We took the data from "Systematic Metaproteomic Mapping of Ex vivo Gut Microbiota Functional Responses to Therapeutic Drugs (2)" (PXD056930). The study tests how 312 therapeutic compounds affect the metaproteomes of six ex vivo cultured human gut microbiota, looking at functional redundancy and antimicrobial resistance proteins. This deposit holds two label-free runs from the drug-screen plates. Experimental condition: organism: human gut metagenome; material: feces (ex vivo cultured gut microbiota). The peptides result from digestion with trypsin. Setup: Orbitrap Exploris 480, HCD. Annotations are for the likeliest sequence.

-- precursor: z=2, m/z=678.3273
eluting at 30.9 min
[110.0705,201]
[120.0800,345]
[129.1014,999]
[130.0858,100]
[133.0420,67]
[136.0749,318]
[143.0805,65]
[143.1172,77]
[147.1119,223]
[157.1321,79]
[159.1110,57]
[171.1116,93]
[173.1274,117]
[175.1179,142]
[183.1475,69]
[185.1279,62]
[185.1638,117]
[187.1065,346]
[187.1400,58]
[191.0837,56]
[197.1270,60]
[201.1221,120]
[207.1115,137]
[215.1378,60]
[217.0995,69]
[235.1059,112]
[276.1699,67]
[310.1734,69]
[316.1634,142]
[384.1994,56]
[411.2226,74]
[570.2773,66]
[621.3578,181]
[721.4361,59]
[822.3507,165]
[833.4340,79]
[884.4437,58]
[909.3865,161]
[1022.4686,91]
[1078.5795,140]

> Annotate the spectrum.
147.1119 [y1]; 310.1734 [y2]; 822.3507 [y7]; 909.3865 [y8]; 1022.4686 [y9]; 235.1059 [b2]; 129.1014 [y1-H2O]; 130.0858 [y1-NH3]; 316.1634 [b3-H2O]; 207.1115 [a2]; 120.0800 [immonium F]; 136.0749 [immonium Y]

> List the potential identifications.
FSVLSPDNDAYK (confidence 99%)

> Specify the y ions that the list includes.
y1, y2, y7, y8 and y9.